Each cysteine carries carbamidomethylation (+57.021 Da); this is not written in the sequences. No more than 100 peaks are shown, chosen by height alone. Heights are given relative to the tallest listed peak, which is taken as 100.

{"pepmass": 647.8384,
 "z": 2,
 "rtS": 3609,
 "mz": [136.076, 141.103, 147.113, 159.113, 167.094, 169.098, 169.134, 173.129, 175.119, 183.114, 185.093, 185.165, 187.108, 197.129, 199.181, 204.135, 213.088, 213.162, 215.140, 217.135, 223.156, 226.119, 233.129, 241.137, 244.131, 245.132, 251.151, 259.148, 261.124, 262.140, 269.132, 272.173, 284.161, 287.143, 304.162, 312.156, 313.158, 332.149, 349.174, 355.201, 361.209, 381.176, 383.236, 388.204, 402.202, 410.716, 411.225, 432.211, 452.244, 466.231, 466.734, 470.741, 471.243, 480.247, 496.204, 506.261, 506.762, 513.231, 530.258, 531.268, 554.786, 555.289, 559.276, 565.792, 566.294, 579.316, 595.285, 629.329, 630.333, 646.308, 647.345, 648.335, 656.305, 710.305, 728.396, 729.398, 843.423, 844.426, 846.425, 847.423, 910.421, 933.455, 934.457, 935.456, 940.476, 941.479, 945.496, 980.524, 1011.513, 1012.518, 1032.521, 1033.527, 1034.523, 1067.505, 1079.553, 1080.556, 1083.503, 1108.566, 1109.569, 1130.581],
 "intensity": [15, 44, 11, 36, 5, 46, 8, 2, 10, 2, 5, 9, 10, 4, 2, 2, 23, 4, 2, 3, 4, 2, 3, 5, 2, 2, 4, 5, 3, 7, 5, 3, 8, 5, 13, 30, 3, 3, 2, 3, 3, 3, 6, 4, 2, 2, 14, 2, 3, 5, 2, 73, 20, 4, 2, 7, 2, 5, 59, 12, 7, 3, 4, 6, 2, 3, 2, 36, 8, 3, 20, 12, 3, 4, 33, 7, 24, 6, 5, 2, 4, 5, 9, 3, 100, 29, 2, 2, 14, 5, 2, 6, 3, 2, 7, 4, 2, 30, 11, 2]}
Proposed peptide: SVPAPDVVPEER (prob. 99%)
PTMs: none
Chemical formula: C56H91N15O20
Matched intensity: 69%
Bond coverage: 9 of 11
Species: Bombyx mori
Measured neutral mass: 1293.662 Da
Fragment matches: a2 at 159.113; b2-18 at 169.098; internal VP-28 at 169.134; y1 at 175.119; internal PD-28 at 185.093; b2 at 187.108; internal VP at 197.129; internal PD at 213.088; b3 at 284.161; y2 at 304.162; internal PDV at 312.156; internal PDV iso1 at 313.158; b4 at 355.201; internal PAPD at 381.176; internal PDVV at 411.225; y8^2 at 470.741; y8^2 iso1 at 471.243; internal PAPDV at 480.247; y9^2 at 506.261; y9^2 iso1 at 506.762; y4-17 at 513.231; y4 at 530.258; y10^2 at 554.786; y10^2 iso1 at 555.289; internal PAPDVV at 579.316; y5 at 629.329; y5 iso1 at 630.333; y6 at 728.396; y6 iso1 at 729.398; y7 at 843.423; y7 iso1 at 844.426; y8 at 940.476; y8 iso1 at 941.479; y9 at 1011.513; y9 iso1 at 1012.518; y10 at 1108.566; y10 iso1 at 1109.569

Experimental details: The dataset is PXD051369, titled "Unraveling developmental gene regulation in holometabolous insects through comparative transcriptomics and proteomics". The sample derives from Bombyx mori. Recorded for this sample: material: whole animal; time: pupa, day 3 post-pupation; stage: pupa. The digestion used trypsin. Run on Orbitrap Exploris 480, fragmented with HCD.